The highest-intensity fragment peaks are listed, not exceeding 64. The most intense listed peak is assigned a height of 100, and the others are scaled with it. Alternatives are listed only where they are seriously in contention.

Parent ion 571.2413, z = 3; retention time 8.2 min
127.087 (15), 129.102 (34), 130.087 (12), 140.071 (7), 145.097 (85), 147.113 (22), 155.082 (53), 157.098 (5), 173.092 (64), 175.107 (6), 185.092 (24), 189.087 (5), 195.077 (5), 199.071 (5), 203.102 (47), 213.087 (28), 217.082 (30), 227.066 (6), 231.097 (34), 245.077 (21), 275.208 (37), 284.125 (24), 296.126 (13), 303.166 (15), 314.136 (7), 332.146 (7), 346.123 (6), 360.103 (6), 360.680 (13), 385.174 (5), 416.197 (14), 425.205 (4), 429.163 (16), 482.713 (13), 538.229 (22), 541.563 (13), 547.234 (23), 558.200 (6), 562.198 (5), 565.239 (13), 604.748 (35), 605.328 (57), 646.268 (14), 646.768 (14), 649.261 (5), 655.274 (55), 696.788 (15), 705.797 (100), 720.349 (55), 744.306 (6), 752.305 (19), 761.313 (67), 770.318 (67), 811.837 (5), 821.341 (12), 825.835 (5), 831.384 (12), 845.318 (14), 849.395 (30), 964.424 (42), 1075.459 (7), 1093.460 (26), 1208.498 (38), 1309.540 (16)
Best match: ATETTDEDEDGGSEKK [0.99]
Modified residues: none | Molecular formula: C66H106N18O35 | Monoisotopic mass: 1710.7068 Da | Precursor mass error: -2.8 ppm | Intensity explained: 91% | Protein match: Lysine-specific histone demethylase 2 (KDM1B, Q8NB78) | Position in protein: 34-49 | Order not shown by the fragments: A1-T2, G11-E14
Fragment matches: y1-H2O (129.102) | y1-NH3 (130.087) | a2 (145.097) | y1 (147.113) | b2-H2O (155.082) | b2 (173.092) | TT-CO internal (175.107) | TT-H2O internal (185.092) | TD-CO internal (189.087) | TD-H2O internal (199.071) | TT internal (203.102) | TE-H2O internal (213.087) | TD internal (217.082) | DE-H2O internal (227.066) | TE internal (231.097) | DE internal (245.077) | y2 (275.208) | b3-H2O (284.125) | y6^2+ (303.166) | TET-H2O internal (314.136) | TET internal (332.146) | TDE internal (346.123) | DED internal (360.103) | y7^2+ (360.680) | b4-H2O (385.174) | y8-H2O^2+ (416.197) | y8^2+ (425.205) | y9^2+ (482.713) | y10-H2O^2+ (538.229) | y10^2+ (547.234) | parent-H2O^3+ (565.239) | y11^2+ (604.748) | y6 (605.328) | y12-H2O^2+ (646.268) | y12-NH3^2+ (646.768) | y12^2+ (655.274) | y13-H2O^2+ (696.788) | y13^2+ (705.797) | y7 (720.349) | y14-H2O^2+ (761.313) | y14^2+ (770.318) | y15-H2O^2+ (811.837) | y8-H2O (831.384) | b8-H2O (845.318) | y8 (849.395) | y9 (964.424) | y10-H2O (1075.459) | y10 (1093.460) | y11 (1208.498) | y12 (1309.540)

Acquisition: The sample originates from Homo sapiens. Sample details: material: peripheral blood mononuclear cell nuclear extract; treatment: none (nuclear proteome); extract: nuclear extract, FASP digest; method: label-free, SAX fractionation; fraction: SAX pH 3. Digestion protease: trypsin. Spectra were acquired by HCD fragmentation.